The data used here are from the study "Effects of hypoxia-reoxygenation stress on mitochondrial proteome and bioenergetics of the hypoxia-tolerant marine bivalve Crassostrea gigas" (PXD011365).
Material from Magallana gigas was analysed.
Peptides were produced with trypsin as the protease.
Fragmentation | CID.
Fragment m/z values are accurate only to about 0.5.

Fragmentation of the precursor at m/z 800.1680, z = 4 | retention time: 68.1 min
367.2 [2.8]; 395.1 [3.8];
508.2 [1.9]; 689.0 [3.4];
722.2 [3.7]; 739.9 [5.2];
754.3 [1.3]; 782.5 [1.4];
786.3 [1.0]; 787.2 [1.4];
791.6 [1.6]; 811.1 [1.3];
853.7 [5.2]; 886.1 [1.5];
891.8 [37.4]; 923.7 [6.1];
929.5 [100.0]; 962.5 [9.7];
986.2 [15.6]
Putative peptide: ELAVLNQGLSGALTNKPDTKPTVDFDYYK (probable)
Modifications: none; Calculated mass: 3196.6292 Da; Precursor mass error: +4.3 ppm; Bond coverage: 4 of 28; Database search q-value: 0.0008
Fragment matches: 395.1: b4-H2O | 689.0: y11++ | 891.8: y24+++ | 929.5: y25+++ | 962.5: b19++ or y26+++ | 986.2: y27+++